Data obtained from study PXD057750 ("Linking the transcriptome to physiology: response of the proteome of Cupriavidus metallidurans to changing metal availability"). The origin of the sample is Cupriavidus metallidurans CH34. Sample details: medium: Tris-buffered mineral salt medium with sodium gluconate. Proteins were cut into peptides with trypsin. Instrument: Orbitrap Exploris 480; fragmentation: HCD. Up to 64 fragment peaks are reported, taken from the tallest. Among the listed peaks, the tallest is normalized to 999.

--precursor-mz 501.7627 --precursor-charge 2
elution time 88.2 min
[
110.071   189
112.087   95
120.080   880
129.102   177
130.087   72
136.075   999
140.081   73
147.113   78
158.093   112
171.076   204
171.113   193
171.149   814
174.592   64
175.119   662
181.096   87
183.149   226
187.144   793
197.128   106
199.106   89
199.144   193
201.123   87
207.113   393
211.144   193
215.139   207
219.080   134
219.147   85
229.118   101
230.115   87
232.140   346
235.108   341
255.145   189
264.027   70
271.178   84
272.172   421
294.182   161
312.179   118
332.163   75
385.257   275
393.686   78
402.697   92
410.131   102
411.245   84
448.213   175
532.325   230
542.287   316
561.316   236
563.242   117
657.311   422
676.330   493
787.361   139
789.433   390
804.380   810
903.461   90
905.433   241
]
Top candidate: VVFDMVHR
Assignment confidence: 99%
Elemental formula: C45H71N13O11S; Theoretical neutral mass: 1001.5117 Da; Taxon: Cupriavidus metallidurans
Identified fragments: 120.080 F immonium | 171.149 a2 | 804.380 y6 | 175.119 y1 | 657.311 y5 | 542.287 y4 | 199.144 b2 | 110.071 H immonium | 787.361 y6-17 | 312.179 y2 | 158.093 y1-17 | 112.087 R-17 immonium | 402.697 y6^2 | 903.461 y7 | 411.245 y3 | 393.686 y6-18^2